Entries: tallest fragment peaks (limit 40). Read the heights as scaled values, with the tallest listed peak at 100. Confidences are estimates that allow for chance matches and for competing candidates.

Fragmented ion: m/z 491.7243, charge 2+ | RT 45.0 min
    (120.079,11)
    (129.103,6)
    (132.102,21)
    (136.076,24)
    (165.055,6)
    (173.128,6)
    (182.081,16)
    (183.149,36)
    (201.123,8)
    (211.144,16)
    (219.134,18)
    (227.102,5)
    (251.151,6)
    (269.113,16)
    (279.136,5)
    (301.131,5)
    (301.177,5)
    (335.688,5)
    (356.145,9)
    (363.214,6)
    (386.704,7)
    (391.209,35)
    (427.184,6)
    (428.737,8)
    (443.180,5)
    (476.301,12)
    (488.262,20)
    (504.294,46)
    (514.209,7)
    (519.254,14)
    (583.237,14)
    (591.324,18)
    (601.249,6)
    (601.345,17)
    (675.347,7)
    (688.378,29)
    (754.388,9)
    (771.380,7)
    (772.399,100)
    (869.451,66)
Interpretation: SPEEASYSL 99%
Mods: none | Intensity explained: 16% | Neutral mass: 981.434 Da
Explained peaks: 132.102: y1 +L; 219.134: y2 +S; 443.180: b4; 514.209: b5 +A; 601.249: b6 +S; 201.123: y2-H2O; 583.237: b6-H2O; 136.076: imm Y

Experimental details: Sample origin: Homo sapiens. The peptides were measured without protease digestion. Acquisition instrument: Q Exactive.